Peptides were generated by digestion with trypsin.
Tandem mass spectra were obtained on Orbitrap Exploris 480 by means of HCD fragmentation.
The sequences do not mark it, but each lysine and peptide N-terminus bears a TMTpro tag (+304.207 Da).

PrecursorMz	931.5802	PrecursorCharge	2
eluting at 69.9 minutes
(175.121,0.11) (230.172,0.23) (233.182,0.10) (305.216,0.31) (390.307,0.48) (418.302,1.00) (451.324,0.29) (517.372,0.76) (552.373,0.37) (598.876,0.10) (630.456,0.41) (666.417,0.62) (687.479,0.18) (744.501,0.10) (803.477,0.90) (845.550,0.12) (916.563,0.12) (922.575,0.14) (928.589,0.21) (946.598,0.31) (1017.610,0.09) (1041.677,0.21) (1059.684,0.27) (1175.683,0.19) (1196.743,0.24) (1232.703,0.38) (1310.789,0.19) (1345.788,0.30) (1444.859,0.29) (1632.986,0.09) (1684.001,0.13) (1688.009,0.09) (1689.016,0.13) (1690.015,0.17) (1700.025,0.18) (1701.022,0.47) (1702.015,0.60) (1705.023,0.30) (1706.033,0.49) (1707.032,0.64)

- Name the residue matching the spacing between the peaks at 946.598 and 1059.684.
  The residue mass of leucine or isoleucine (L/I) is 113.084, which matches the gap of 113.086.

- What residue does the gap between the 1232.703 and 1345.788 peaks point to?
  Difference 113.085, in line with leucine or isoleucine (L/I) (residue mass 113.084).

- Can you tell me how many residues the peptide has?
  It has 12 residues.

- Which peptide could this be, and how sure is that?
  IVLGGTTIHNTK - secure, 99%

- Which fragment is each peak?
  * 451.324 = y1
* 552.373 = y2
* 666.417 = y3
* 803.477 = y4
* 916.563 = y5
* 1017.610 = y6
* 1175.683 = y8
* 1232.703 = y9
* 1345.788 = y10
* 1444.859 = y11
* 418.302 = b1
* 517.372 = b2
* 630.456 = b3
* 687.479 = b4
* 744.501 = b5
* 845.550 = b6
* 946.598 = b7
* 1059.684 = b8
* 1196.743 = b9
* 598.876 = b9^2+
* 1310.789 = b10
* 928.589 = b7-H2O
* 1041.677 = b8-H2O
* 390.307 = a1
* 922.575 = parent-H2O^2+
* 305.216 = tag ion

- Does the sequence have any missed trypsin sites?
  None present.

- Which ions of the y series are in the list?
  y1, y2, y3, y4, y5, y6, y8, y9, y10 and y11.